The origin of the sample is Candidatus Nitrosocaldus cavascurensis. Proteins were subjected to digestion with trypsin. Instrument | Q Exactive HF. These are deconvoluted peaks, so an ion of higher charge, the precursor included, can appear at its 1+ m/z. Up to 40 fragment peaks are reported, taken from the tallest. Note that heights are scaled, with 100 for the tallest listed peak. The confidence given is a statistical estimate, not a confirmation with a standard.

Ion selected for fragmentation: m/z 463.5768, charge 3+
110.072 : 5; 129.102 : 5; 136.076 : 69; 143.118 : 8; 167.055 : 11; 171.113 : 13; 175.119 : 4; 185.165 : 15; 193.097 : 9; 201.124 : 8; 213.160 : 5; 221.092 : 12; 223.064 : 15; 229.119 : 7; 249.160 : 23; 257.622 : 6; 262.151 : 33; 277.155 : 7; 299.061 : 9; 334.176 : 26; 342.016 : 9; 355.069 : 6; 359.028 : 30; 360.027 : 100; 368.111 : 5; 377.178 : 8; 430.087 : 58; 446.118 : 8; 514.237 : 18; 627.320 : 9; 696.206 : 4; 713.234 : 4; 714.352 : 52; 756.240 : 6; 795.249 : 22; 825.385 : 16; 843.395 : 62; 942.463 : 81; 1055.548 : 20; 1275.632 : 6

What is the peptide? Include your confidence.
LGYIVESIHDSR, probability 99%

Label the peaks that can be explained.
y(1): 175.12
y(2): 262.15
y(3): 377.18
y(4): 514.24
y(4)^2+: 257.62
y(5): 627.32
y(6): 714.35
y(7): 843.40
y(8): 942.46
y(9): 1055.55
y(11): 1275.63
b(2): 171.11
b(3): 334.18
y(7)-18: 825.39
a(2): 143.12
int. IV-28: 185.17
int. GY-28: 193.10
int. SI: 201.12
int. IV: 213.16
int. GY: 221.09
int. VE: 229.12
int. YI-28: 249.16
int. YI: 277.16
immonium H: 110.07
immonium Y: 136.08

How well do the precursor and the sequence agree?
The deviation from the calculated m/z of 463.5771 is -0.7 ppm.

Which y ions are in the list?
y1, y2, y3, y4, y5, y6, y7, y8, y9 and y11.